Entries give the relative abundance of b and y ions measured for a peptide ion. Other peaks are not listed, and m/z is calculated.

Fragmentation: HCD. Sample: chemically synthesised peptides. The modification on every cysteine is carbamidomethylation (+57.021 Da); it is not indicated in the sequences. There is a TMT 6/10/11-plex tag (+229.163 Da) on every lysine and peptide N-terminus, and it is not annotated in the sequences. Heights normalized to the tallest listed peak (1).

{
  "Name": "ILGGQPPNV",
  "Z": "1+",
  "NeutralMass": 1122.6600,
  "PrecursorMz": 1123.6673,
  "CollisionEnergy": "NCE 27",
  "peaks": [[698.440, 1.00, "b5+"], [426.235, 0.58, "y4+"], [456.338, 0.09, "b2+"], [570.381, 0.07, "b4+"], [343.254, 0.06, "b1+"], [795.493, 0.06, "b6+"], [1006.588, 0.06, "b8+"], [513.360, 0.05, "b3+"], [781.420, 0.04, "y8+"], [329.182, 0.02, "y3+"]]
}

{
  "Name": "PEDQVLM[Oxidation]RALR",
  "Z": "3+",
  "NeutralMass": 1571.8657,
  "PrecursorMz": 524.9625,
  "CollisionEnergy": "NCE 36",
  "peaks": [[571.292, 1.00, "b3+"], [699.351, 0.72, "b4+"], [175.119, 0.52, "y1+"], [798.419, 0.34, "b5+"], [456.266, 0.20, "b2+"], [501.797, 0.20, "y8++"], [359.240, 0.12, "y3+"], [258.174, 0.08, "y4++"], [699.884, 0.08, "b10++"], [607.824, 0.06, "b8++"], [911.504, 0.06, "b6+"], [288.203, 0.04, "y2+"], [559.311, 0.04, "y9++"], [643.342, 0.04, "b9++"]]
}

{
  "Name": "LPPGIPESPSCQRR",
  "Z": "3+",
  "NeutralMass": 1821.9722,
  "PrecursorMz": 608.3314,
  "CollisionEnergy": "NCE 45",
  "peaks": [[343.254, 1.00, "b1+"], [175.119, 0.49, "y1+"], [594.381, 0.42, "b4+"], [558.764, 0.18, "y9++"], [445.717, 0.16, "y7++"], [440.307, 0.12, "b2+"], [692.344, 0.09, "y12++"], [707.465, 0.08, "b5+"], [402.201, 0.06, "y6++"], [1116.521, 0.06, "y9+"], [331.220, 0.05, "y2+"], [803.394, 0.04, "y6+"], [740.870, 0.03, "y13++"], [459.279, 0.02, "y3+"], [643.817, 0.02, "y11++"], [706.341, 0.02, "y5+"], [1019.469, 0.02, "y8+"]]
}

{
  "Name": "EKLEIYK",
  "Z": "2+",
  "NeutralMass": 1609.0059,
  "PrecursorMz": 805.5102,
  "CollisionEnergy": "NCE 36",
  "peaks": [[376.276, 1.00, "y1+"], [958.597, 0.79, "b4+"], [539.339, 0.67, "y2+"], [1071.681, 0.64, "b5+"], [626.407, 0.53, "y6++"], [1234.745, 0.46, "b6+"], [781.466, 0.44, "y4+"], [894.550, 0.39, "y5+"], [652.423, 0.33, "y3+"], [829.555, 0.25, "b3+"], [359.213, 0.24, "b1+"], [716.471, 0.23, "b2+"], [479.802, 0.17, "b4++"], [617.876, 0.15, "b6++"]]
}